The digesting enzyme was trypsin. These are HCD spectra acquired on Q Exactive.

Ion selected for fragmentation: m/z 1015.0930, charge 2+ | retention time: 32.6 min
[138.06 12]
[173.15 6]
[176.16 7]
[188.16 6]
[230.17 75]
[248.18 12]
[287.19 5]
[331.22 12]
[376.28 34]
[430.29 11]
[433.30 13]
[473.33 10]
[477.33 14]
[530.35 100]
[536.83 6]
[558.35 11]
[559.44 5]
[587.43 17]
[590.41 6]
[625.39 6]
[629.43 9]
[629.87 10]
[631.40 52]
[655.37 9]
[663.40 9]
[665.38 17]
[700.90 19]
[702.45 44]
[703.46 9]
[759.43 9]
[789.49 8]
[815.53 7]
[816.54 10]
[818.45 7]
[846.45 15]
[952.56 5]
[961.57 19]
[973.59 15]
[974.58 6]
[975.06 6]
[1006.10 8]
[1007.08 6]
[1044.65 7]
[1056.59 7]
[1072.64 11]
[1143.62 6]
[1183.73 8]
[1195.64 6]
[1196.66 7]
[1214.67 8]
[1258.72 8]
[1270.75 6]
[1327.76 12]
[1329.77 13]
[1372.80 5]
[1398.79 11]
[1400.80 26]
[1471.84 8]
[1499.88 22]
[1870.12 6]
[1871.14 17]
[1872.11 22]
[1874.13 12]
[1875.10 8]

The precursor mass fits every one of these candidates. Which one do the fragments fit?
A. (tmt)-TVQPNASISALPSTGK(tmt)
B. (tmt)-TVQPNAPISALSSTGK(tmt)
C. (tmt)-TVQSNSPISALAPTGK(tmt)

C ((tmt)-TVQSNSPISALAPTGK(tmt)).

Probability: 99%
What each peak is:
* 530.35 = a(3)
* 230.17 = intact tag
* 631.40 = y(4)
* 376.28 = y(1)
* 846.45 = b(6)
* 973.59 = y(8)
* 433.30 = y(2)
* 331.22 = b(1)
* 1327.76 = b(11)
* 558.35 = b(3)
* 430.29 = b(2)
* 1398.79 = b(12)
* 759.43 = b(5)
* 1471.84 = y(13)
* 1006.10 = p-H2O²⁺
* 1183.73 = y(10)
* 1214.67 = b(10)
* 1056.59 = b(8)
* 815.53 = y(6)
* 1196.66 = b(10)-H2O
* 1143.62 = b(9)
* 1270.75 = y(11)